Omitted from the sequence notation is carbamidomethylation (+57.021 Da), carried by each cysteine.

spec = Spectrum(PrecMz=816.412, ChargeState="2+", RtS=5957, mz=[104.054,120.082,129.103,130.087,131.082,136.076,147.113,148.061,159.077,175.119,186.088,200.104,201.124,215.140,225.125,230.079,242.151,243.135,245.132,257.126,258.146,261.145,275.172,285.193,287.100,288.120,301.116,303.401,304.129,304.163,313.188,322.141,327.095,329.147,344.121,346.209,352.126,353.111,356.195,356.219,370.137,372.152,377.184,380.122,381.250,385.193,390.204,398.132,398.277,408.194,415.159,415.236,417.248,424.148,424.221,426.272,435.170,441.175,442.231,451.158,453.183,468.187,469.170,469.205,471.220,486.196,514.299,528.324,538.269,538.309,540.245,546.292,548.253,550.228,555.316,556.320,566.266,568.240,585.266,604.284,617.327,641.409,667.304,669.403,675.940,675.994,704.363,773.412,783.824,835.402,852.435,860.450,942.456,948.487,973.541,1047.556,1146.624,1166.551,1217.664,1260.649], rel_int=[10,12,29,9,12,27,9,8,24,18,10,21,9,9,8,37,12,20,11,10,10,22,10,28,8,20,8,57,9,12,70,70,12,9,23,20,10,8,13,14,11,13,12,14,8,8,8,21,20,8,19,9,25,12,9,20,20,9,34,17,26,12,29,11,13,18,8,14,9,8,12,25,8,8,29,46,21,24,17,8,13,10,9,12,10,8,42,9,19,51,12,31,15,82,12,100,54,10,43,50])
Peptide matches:
- NDGGAAVVLMSAEAAQK [confident]
Modified residues: none
Molecular formula: C67H114N20O25S
Monoisotopic mass: 1630.7985 Da
Bonds covered: 15 of 16
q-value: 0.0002
Protein: Acetyl-CoA acetyltransferase 1, isoform A (Acat1, Q9W3N9)
Position in protein: 270-286
Identified fragments:
147.113  y1
275.172  y2
346.209  y3
417.248  y4
546.292  y5
617.327  y6
704.363  y7
835.402  y8
948.487  y9
1047.556  y10
1146.624  y11
1217.664  y12
230.079  b2
287.100  b3
344.121  b4
415.159  b5
486.196  b6
585.266  b7
129.103  y1-H2O
130.087  y1-NH3
258.146  y2-NH3
327.095  b4-NH3
398.132  b5-NH3
468.187  b6-H2O
469.170  b6-NH3
568.240  b7-NH3
667.304  b8-NH3
186.088  internal GGA
200.104  internal GAA
242.151  internal AAV
257.126  internal GGAA
288.120  internal SAE
301.116  internal DGGA
104.054  imm M

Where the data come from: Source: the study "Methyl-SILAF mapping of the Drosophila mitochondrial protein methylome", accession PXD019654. Derived from Drosophila melanogaster. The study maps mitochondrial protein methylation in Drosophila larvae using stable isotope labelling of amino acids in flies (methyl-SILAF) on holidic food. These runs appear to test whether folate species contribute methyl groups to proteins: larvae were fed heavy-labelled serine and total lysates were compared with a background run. Cleaved with trypsin. Fragmentation by HCD.